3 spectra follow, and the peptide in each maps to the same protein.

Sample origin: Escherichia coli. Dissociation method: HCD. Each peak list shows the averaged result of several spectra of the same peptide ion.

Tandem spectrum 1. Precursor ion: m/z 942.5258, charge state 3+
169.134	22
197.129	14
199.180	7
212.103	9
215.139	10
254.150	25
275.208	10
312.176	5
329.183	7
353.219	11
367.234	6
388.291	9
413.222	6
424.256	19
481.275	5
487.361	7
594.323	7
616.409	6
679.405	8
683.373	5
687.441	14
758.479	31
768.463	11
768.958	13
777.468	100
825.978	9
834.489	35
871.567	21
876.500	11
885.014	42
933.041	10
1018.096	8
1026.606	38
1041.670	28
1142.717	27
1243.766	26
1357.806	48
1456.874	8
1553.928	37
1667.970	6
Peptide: TCPKAC[+57.0215]IGIITNPVNTTVAIAAEVLKK
ID confidence: confident
Assigned peaks: y2 (275.208), y3 (388.291), y4 (487.361), y5 (616.409), y6 (687.441), y7 (758.479), y8 (871.567), y10 (1041.670), y11 (1142.717), y12 (1243.766), y13 (1357.806), y13^2 (679.405), y14 (1456.874), y15 (1553.928), y15^2 (777.468), y16 (1667.970), y16^2 (834.489), y17^2 (885.014), y20^2 (1026.606), y15-H2O^2 (768.463), y15-NH3^2 (768.958), y16-NH3^2 (825.978), y17-NH3^2 (876.500), y18-NH3^2 (933.041), y20-NH3^2 (1018.096), internal PV-CO (169.134), internal PV (197.129), internal NP (212.103), internal IT (215.139), internal ITN (329.183)

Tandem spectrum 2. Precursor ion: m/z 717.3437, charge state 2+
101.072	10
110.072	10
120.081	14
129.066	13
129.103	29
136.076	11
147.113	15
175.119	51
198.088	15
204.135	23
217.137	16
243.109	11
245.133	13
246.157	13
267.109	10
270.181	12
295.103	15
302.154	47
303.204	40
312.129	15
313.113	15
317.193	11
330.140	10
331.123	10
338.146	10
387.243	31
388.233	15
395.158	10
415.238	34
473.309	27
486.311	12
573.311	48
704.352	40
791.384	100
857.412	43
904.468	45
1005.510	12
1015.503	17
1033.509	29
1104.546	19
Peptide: AGGGSAT[+27.9949]LSMGQAAAR
ID confidence: confident
Assigned peaks: y1 (175.119), y2 (246.157), y3 (317.193), y4 (388.233), y6 (573.311), y7 (704.352), y8 (791.384), y9 (904.468), y10 (1033.509), y11 (1104.546), b2 (129.066), b4 (243.109), b5 (330.140), y10-H2O (1015.503), b5-H2O (312.129), a2 (101.072)

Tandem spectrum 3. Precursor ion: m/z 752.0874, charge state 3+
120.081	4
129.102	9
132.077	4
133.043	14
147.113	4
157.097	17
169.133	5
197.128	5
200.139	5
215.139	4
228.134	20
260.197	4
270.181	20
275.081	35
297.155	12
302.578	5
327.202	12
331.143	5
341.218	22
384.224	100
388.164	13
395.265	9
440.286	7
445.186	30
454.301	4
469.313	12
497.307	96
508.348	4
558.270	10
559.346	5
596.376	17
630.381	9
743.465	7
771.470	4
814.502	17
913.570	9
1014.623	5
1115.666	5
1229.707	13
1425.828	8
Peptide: AC[+43.0058]IGIITNPVNTTVAIAAEVLK
ID confidence: confident
Assigned peaks: y1 (147.113), y2 (260.197), y5 (559.346), y6 (630.381), y7 (743.465), y8 (814.502), y9 (913.570), y10 (1014.623), y11 (1115.666), y12 (1229.707), y14 (1425.828), b3 (331.143), b4 (388.164), y1-H2O (129.102)

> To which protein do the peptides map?
Malate dehydrogenase (mdh, P61889).

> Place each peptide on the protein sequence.
TCPKACIGIITNPVNTTVAIAAEVLKK (108-134), ACIGIITNPVNTTVAIAAEVLK (112-133), AGGGSATLSMGQAAAR (218-233).

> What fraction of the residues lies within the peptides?
Coverage: 43 of 312 residues, 14%.